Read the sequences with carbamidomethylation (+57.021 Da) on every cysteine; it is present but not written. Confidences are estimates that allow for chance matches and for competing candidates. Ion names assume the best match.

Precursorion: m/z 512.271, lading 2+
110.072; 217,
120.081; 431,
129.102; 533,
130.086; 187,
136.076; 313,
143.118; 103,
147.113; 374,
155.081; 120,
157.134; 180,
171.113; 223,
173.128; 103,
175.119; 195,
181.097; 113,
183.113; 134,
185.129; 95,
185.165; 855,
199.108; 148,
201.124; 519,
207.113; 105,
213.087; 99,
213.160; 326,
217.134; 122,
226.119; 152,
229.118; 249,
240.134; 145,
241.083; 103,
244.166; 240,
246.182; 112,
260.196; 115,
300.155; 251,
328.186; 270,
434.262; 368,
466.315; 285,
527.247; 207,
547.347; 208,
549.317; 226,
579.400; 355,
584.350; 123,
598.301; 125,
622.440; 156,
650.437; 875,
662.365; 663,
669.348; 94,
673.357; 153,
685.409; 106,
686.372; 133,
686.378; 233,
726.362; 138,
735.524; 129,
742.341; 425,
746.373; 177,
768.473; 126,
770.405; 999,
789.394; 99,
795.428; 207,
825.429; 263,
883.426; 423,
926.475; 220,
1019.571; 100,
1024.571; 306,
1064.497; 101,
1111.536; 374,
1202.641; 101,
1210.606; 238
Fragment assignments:
mz,ion
120.081,Imm-F
825.429,y(6)
171.113,a(2)
926.475,y(7)
175.119,y(1)
199.108,b(2)
726.362,y(5)
598.301,y(4)
181.097,b(2)-H2O
Candidates:
* PTVQFEFR (75%)
Precursor neutral mass: 1022.527 Da

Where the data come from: The sample is from Sordaria macrospora. Sample details: material: mycelium; medium: biomalt maize medium (BMM), liquid; time: 3 days growth; extract: anti-TagRFP-T pulldown, in-gel tryptic digest. Proteins were proteolysed with trypsin. The peptides were measured on Q Exactive HF. Note that fragments of known charge are reported as if singly charged.